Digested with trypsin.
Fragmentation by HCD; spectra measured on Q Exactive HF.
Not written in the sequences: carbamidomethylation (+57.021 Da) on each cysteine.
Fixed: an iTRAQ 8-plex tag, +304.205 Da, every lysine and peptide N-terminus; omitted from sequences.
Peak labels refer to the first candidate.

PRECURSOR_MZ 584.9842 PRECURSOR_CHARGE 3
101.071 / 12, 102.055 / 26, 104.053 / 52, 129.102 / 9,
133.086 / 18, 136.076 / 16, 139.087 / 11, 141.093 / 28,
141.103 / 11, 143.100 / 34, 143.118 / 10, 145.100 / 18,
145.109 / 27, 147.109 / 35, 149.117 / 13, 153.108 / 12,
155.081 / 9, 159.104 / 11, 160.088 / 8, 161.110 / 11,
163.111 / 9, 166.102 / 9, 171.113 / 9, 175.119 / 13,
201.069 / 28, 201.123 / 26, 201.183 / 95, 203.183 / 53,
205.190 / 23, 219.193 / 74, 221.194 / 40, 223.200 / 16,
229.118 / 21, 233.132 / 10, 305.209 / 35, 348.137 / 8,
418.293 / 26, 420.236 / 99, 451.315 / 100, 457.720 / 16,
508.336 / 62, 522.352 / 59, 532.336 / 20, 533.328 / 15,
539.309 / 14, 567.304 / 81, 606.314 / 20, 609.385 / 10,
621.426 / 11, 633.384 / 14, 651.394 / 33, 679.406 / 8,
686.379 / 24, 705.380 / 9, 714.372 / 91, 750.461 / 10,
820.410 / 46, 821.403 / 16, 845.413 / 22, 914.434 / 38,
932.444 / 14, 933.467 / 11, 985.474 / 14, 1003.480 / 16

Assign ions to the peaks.
m/z 451.315: y1
m/z 522.352: y2
m/z 651.394: y3
m/z 750.461: y4
m/z 420.236: b1
m/z 567.304: b2
m/z 714.372: b3
m/z 845.413: b4
m/z 932.444: b5
m/z 1003.480: b6
m/z 633.384: y3-H2O
m/z 914.434: b5-H2O
m/z 985.474: b6-H2O
m/z 539.309: a2
m/z 686.379: a3
m/z 102.055: imm E
m/z 104.053: imm M
m/z 305.209: tag ion

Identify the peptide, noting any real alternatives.
DFFMSAVEAK
ID confidence: 99%

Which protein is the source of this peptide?
ATP-dependent Clp protease proteolytic subunit (clpP, B0JL95), residues 200 to 209.

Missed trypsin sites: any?
No, none.

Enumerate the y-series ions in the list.
y1, y2, y3 and y4.